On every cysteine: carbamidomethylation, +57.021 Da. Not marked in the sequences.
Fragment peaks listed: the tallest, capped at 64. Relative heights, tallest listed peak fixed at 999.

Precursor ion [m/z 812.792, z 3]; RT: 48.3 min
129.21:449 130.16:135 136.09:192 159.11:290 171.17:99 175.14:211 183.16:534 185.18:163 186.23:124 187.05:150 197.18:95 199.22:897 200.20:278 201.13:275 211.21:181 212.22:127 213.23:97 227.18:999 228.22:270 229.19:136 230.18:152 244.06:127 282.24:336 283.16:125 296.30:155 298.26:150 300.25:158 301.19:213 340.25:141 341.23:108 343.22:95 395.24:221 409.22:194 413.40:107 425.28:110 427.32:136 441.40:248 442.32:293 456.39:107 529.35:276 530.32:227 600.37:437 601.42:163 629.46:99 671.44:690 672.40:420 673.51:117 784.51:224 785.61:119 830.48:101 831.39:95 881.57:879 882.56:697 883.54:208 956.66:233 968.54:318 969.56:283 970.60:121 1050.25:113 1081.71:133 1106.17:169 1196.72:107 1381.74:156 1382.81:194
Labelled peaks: 159.11 imm(W); 175.14 y1; 199.22 a2; 227.18 b2; 340.25 b3; 409.22 b4-H2O; 425.28 y4-NH3; 427.32 b4; 441.40 y9++; 442.32 y4; 529.35 y5; 600.37 y6; 601.42 y6 iso1; 671.44 y7; 784.51 y8; 785.61 y8 iso1; 881.57 y9; 968.54 y10; 1081.71 y11; 1196.72 y12; 1381.74 y14
Rank 1: ILISVGGWTKGQDLSPIAASPVAR
Posterior probability: 0.99
Chemical formula: C110H182N30O32
Theoretical neutral mass: 2435.3536 Da
Matched intensity: 45%
Cleavages seen: 14 of 23
Order taken from the database: V5-K10, G11-Q12, P21-A23

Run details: Sample origin: Flavobacterium sp. 316. Cultures in Minimal A medium (glucose) with 1.4 mM or 50 µM KH2PO4, harvested mid-exponential (~18 h); tryptic peptides, nanoLC reversed phase C18 (PepMap), Orbitrap Fusion, HCD with ion trap MS2, label-free quantification (MaxQuant). Sample details: strain: DSM2064 (UW101); treatment: phosphate replete; dose: 1.4 mM KH2PO4; medium: Minimal A medium with glucose. Proteolysis: trypsin. The instrument used was Orbitrap Fusion ETD. Fragment m/z values are accurate only to about 0.5.